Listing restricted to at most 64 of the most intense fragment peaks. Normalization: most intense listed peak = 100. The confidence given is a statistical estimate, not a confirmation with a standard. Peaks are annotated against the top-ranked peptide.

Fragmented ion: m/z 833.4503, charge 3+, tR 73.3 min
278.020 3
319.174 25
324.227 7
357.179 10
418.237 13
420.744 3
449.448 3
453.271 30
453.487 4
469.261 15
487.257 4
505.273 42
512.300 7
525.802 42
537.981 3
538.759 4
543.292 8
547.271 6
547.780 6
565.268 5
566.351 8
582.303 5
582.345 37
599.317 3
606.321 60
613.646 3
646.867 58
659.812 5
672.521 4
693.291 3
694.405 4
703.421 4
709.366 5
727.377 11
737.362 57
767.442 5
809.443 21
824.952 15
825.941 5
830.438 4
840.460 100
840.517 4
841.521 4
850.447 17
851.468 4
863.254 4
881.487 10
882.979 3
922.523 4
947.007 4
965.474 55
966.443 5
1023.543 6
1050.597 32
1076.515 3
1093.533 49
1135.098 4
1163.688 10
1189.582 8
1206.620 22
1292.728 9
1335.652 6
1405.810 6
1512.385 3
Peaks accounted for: 319.174: y3 | 324.227: internal-LPL | 357.179: internal-LQD | 418.237: y4 | 453.271: internal-PLLE | 469.261: b8^2+ | 505.273: y5 | 525.802: b9^2+ | 538.759: y10-NH3^2+ | 543.292: b4 | 547.271: y10^2+ | 582.345: b10^2+ | 606.321: y6 | 646.867: b11^2+ | 694.405: b12-H2O^2+ | 709.366: b6-H2O | 727.377: b6 | 737.362: y7 | 767.442: b13^2+ | 824.952: b14^2+ | 840.460: b7 | 850.447: y8 | 881.487: b15^2+ | 947.007: b16^2+ | 965.474: y9 | 1050.597: b9 | 1076.515: y10-NH3 | 1093.533: y10 | 1163.688: b10 | 1189.582: y11-NH3 | 1206.620: y11 | 1292.728: b11 | 1335.652: y12 | 1405.810: b12
Assignment: (+57.02)-TLRDPSLPLLELQDIMTSVSGR
Probability: 50%
Lower-ranked matches: TLRD(+57.02)PSLPLLELQDIMTSVSGR, probability 10%
Neutral mass: 2497.329 Da

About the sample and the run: Taxon: Homo sapiens. The protease used was trypsin.